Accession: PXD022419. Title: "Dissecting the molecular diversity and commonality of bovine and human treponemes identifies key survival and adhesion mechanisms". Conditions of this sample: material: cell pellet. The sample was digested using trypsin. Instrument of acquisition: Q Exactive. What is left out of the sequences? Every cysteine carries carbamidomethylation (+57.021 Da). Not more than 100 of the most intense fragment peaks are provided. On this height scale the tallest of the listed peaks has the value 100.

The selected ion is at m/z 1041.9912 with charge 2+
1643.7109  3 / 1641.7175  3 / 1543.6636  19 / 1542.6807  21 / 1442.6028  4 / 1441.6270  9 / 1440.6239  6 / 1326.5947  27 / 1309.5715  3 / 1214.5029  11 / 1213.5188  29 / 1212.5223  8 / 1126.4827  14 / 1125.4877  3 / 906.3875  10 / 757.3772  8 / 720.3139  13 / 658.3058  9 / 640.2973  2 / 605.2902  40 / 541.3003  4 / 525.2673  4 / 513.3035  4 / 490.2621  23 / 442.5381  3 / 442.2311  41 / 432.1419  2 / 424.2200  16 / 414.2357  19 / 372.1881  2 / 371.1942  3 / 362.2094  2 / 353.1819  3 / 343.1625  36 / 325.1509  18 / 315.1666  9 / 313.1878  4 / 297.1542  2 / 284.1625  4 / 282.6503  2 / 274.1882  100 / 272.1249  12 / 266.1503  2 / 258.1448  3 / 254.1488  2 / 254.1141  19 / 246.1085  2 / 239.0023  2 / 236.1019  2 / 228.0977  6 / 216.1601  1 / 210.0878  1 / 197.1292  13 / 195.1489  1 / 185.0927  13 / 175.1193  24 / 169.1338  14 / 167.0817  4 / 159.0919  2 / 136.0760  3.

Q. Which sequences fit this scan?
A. VPSSAVTDISGYWN[Deamidated]DTDVR
Chance of being right: 99%

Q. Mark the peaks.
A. 136.0760: Y immonium, 159.0919: W immonium, 167.0817: int PS-H2O, 169.1338: a2, 175.1193: y1, 185.0927: int PS, 197.1292: b2, 228.0977: int SSA-H2O, 246.1085: int SSA, 254.1141: int PSS-H2O, 258.1448: int SAV, 266.1503: b3-H2O, 272.1249: int PSS, 274.1882: y2, 284.1625: b3, 343.1625: int PSSA, 353.1819: b4-H2O, 371.1942: b4, 372.1881: y3-NH3, 414.2357: a5, 424.2200: b5-H2O, 442.2311: b5, 490.2621: y4, 513.3035: a6, 541.3003: b6, 605.2902: y5, 720.3139: y6, 757.3772: b8, 906.3875: y7, 1126.4827: y9, 1213.5188: y10, 1309.5715: y11-NH3, 1326.5947: y11, 1441.6270: y12, 1542.6807: y13

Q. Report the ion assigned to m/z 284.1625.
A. m/z: 284.1625 | Ion: b3 | Description: the first 3 residues (VPS), charge 1+

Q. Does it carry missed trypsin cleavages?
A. Missed cleavages: none.